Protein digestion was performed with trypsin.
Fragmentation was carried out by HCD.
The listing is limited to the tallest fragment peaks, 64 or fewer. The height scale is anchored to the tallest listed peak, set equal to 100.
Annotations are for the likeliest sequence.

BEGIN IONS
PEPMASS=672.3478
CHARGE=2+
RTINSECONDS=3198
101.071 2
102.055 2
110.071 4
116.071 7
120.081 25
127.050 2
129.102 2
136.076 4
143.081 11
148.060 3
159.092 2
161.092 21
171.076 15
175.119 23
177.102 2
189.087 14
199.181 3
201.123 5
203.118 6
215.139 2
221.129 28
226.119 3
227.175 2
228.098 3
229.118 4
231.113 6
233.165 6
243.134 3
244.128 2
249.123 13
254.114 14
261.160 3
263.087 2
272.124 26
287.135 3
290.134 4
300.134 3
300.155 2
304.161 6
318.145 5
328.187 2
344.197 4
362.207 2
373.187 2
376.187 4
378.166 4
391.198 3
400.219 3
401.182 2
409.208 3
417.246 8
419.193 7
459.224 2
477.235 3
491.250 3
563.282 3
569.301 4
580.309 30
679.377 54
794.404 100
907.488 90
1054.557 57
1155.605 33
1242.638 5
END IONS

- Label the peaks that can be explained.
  [(102.06, "E immonium"), (120.08, "F immonium"), (136.08, "Y immonium"), (161.09, "a2"), (171.08, "b2-H2O"), (175.12, "y1"), (189.09, "b2"), (201.12, "LD-CO internal"), (215.14, "IE-CO internal"), (221.13, "TF-CO internal"), (229.12, "LD internal"), (231.11, "TF-H2O internal"), (233.17, "FL-CO internal"), (243.13, "IE internal"), (249.12, "TF internal"), (261.16, "FL internal"), (272.12, "b3-H2O"), (287.14, "y2-NH3"), (290.13, "b3"), (304.16, "y2"), (328.19, "LDV internal"), (344.20, "TFL-H2O internal"), (362.21, "TFL internal"), (376.19, "FLD internal"), (378.17, "DVY internal"), (400.22, "y3-NH3"), (417.25, "y3"), (419.19, "b4-H2O"), (477.24, "TFLD internal"), (491.25, "LDVY internal"), (563.28, "y4-NH3"), (569.30, "y9-H2O²⁺"), (580.31, "y4"), (679.38, "y5"), (794.40, "y6"), (907.49, "y7"), (1054.56, "y8"), (1155.61, "y9"), (1242.64, "y10")]

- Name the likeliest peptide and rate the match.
  1) TSTFLDVYIER 99%

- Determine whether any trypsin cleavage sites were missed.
  Zero.

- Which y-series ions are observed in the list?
  y1, y2, y3, y4, y5, y6, y7, y8, y9 and y10.